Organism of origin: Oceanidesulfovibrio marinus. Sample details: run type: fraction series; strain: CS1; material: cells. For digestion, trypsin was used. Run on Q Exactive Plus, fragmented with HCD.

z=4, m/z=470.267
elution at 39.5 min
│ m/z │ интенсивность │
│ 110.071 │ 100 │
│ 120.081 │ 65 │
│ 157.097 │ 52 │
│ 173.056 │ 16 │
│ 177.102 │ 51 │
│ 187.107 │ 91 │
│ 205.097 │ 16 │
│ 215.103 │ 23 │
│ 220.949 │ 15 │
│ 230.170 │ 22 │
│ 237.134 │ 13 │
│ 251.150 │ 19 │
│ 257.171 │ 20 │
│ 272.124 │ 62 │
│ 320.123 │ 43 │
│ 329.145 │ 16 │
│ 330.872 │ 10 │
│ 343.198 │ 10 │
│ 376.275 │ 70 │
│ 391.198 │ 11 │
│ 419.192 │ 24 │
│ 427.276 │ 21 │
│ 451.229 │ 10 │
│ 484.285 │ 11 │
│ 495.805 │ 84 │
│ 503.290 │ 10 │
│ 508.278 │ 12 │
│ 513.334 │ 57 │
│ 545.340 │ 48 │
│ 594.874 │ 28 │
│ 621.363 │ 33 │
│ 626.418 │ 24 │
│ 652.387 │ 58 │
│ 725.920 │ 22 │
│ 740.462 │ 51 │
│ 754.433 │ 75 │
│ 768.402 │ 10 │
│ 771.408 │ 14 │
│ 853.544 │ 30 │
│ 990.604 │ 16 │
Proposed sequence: VGDVGFDVVHLNLHK(+229.16)
Reliability: 0.99
Close rivals: none in contention
Chemical formula: C83[13C]4H137N22[15N]O23; Theoretical neutral mass: 1877.0362 Da; Intensity explained: 92%; Bonds covered: 13 of 14; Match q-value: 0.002; Precursor neutral mass: 1877.039 Da; Order not shown by the fragments: V1-G2
Labelled peaks: 110.071 -> Imm-H | 120.081 -> Imm-F | 157.097 -> b2 | 173.056 -> int GD | 177.102 -> int GF-28 | 187.107 -> int DV-28 | 205.097 -> int GF | 215.103 -> int DV | 230.170 -> whole tag | 237.134 -> int VH | 251.150 -> int HL | 257.171 -> y2^2+ | 272.124 -> b3 | 320.123 -> int GFD | 329.145 -> int GDVG | 330.872 -> y6^3+ | 376.275 -> y1 | 419.192 -> int DVGF | 427.276 -> y5^2+ | 451.229 -> int DVVH | 484.285 -> y10^3+ | 495.805 -> y6^2+ | 503.290 -> y11^3+ | 513.334 -> y2 | 545.340 -> y7^2+ | 594.874 -> y8^2+ | 626.418 -> y3 | 652.387 -> y9^2+ | 725.920 -> y10^2+ | 740.462 -> y4 | 754.433 -> y11^2+ | 853.544 -> y5 | 990.604 -> y6